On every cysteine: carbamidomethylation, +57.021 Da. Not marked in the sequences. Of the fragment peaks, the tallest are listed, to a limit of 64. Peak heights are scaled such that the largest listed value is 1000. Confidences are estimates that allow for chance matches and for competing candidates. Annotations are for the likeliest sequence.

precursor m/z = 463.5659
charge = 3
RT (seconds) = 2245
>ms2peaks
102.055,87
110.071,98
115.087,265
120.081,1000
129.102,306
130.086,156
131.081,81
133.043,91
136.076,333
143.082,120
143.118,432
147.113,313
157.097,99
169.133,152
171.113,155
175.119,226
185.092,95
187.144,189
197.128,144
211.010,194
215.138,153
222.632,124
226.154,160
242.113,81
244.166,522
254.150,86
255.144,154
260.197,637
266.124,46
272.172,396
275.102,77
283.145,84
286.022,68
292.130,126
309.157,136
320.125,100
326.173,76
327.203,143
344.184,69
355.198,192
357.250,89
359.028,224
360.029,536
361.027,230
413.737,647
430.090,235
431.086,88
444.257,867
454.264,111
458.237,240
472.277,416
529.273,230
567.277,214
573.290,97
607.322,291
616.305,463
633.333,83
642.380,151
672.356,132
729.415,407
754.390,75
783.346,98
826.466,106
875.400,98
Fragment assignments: 175.119 [y1], 272.172 [y2], 458.237 [y4], 529.273 [y5], 616.305 [y6], 875.400 [y8], 171.113 [b2], 255.144 [y2-17], 254.150 [b3-18], 143.118 [a2], 244.166 [a3], 326.173 [int(TLE-18)], 344.184 [int(TLE)], 102.055 [imm E], 133.043 [imm C(cam)]
Leading candidate: AVTLECVSAGEPR
Estimated confidence: 99%
PTMs: only the fixed ones; Calculated mass: 1387.6766 Da; Precursor mass error: -0.5 ppm; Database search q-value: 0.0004; Species: Homo sapiens; Precursor neutral mass: 1387.676 Da; Order not fixed by the main ion series: A1-V2, T3-E5, C6-V7, G10-E11
Apparently also in the isolation window: VPSGLPDLK/2 at m/z 463.27, with 147.113 [y1], 197.128 [b2], 260.197 [y2], 454.264 [b5], 472.277 [y4], 642.380 [y6], 729.415 [y7], 826.466 [y8]

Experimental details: Organism of origin: Homo sapiens. The sample: material: aortic valve leaflet; extract: 4 M guanidine hydrochloride extract (core matrisome), deglycosylated. Proteolysis: trypsin. Tandem mass spectra were obtained on Q Exactive HF by means of HCD fragmentation.